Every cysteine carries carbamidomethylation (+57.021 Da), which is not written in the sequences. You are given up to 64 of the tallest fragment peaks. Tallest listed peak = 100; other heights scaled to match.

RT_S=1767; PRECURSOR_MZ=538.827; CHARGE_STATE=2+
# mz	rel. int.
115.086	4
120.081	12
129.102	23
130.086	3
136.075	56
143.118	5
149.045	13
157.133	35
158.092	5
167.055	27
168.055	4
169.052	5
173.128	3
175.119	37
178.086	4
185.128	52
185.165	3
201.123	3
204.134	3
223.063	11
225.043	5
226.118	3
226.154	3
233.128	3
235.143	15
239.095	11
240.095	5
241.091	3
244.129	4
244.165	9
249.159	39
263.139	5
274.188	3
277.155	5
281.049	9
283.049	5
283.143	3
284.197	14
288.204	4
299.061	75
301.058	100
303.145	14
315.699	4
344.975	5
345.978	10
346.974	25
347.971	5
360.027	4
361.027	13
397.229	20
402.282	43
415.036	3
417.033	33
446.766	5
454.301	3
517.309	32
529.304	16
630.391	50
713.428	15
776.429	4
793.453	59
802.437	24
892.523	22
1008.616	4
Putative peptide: LAVYIDKVR (prob. 0.99)
PTMs: none | Elemental formula: C50H85N13O13 | Explained intensity: 49% | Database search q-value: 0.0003 | Protein: Lamin-B1 (LMNB1, P20700) | Residues: 43-51 | Species: Homo sapiens | Observed mass: 1075.639 Da
Labelled peaks:
136.075	imm Y
157.133	a2
158.092	y1-17
175.119	y1
185.128	b2
235.143	internal VY-28
244.129	internal DK
249.159	internal YI-28
263.139	internal VY
274.188	y2
277.155	internal YI
284.197	b3
315.699	y5^2+
397.229	y6^2+
402.282	y3
446.766	y7^2+
517.309	y4
630.391	y5
776.429	y6-17
793.453	y6
892.523	y7

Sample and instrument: Sample from Homo sapiens. Anti-Flag immunoprecipitation from Flag-TfR1 stably transfected cells; proteins separated on silver-stained gel, excised, destained, reduced (DTT), alkylated (iodoacetamide), trypsin digested overnight; nanoLC-MS/MS on Q Exactive. Sample conditions: material: cell lysate immunoprecipitate; genotype: stable Flag-TfR1 expression; treatment: anti-Flag pull-down (bait Flag-TfR1); extract: anti-Flag immunoprecipitation, gel-excised tryptic digest. Digest: trypsin. MS2 spectra: HCD, acquired on Q Exactive.